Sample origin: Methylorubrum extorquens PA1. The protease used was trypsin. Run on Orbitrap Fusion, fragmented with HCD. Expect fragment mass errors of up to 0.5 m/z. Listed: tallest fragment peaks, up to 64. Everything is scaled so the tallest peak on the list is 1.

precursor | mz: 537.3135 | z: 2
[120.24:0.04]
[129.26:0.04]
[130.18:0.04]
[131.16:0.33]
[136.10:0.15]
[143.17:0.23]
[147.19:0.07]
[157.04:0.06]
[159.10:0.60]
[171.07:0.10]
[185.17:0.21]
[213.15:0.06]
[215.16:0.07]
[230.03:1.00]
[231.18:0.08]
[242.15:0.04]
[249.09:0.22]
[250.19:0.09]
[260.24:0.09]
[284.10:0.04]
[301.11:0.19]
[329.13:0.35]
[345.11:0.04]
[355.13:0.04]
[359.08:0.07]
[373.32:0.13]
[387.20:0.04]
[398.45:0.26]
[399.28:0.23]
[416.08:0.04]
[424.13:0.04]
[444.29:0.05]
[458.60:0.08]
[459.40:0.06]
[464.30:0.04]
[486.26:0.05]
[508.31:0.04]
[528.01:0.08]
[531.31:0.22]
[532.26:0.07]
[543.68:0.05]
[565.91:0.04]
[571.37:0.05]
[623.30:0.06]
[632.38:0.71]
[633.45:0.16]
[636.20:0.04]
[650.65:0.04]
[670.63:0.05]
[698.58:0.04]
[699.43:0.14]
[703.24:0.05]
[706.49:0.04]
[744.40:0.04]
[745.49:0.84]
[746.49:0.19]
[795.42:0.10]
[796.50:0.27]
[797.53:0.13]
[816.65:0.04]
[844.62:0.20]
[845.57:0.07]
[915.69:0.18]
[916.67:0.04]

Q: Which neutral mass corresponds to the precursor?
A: A neutral mass of 1072.612 Da follows from (m/z − 1.00728) × 2.

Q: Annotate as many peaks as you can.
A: 230.03 [b3]; 745.49 [y7]; 632.38 [y6]; 159.10 [b2]; 329.13 [b4]; 131.16 [a2]; 796.50 [b9-H2O]; 531.31 [y5]; 844.62 [y8]; 301.11 [a4]; 746.49 [y7 isotope]; 915.69 [y9]; 633.45 [y6 isotope]; 373.32 [y7++]; 797.53 [b9-H2O isotope]; 260.24 [y2]; 147.19 [y1]; 845.57 [y8 isotope]; 532.26 [y5 isotope]; 424.13 [b5-H2O]; 916.67 [y9 isotope]; 242.15 [y2-H2O]

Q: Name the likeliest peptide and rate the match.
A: SAAVITGDVLK
Reliability: high, 99%

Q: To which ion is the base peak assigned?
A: That's b3 at m/z 230.03, in other words the first 3 residues (SAA), charge 1+.

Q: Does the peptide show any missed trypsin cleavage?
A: Missed cleavages: none.

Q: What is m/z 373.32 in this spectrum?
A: For m/z 373.32, the assignment is y7++: the last 7 residues (ITGDVLK), charge 2+.